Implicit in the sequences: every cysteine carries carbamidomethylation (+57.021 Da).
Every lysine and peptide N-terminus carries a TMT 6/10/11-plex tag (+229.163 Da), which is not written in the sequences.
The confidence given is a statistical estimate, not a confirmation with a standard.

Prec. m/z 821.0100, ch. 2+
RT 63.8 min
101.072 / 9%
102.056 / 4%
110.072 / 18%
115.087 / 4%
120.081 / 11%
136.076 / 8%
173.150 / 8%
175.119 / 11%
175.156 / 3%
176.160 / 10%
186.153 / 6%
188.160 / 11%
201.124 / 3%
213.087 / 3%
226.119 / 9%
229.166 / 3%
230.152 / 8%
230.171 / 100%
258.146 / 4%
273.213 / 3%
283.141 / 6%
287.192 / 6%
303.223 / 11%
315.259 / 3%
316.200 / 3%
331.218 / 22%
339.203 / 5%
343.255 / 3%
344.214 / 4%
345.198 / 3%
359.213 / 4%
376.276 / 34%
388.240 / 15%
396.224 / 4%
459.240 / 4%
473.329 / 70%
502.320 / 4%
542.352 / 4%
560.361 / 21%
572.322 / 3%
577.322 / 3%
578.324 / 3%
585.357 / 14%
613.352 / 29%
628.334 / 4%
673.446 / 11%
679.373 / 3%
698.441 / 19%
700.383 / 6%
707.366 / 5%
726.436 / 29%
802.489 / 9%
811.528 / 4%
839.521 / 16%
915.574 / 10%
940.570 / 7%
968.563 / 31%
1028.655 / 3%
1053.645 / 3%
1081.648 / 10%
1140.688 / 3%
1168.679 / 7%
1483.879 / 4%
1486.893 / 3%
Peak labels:
immonium Q 101.072
immonium E 102.056
int. LS 201.124
int. PQ 226.119
tag ion 230.171
int. GPQ 283.141
a1 303.223
b1 331.218
int. PQL 339.203
y1 376.276
b2 388.240
int. GPQL 396.224
y2 473.329
y3-H2O 542.352
y3 560.361
a4 585.357
b4 613.352
y4 673.446
a5 698.441
b5 726.436
y5 802.489
a6 811.528
b6 839.521
y6 915.574
a7 940.570
b7 968.563
y7 1028.655
b8 1081.648
a9 1140.688
b9 1168.679
Peptide matches: {"TGPQLLELSPK": "high"}
Calculated mass: 1639.9915 Da
Intensity explained: 74%
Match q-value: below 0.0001
Taxon: Mus musculus

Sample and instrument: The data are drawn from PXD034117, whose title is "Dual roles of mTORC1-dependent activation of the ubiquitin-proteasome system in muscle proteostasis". Organism: Mus musculus. Proteomics of mouse muscle with chronic mTORC1 stimulation through muscle-specific Tsc1 deletion, with or without PKB/Akt stimulation, compared with controls. The study tests how mTORC1 drives ubiquitin-proteasome system stimulation and muscle atrophy. The digestion used trypsin. The measurements were made on Q Exactive HF.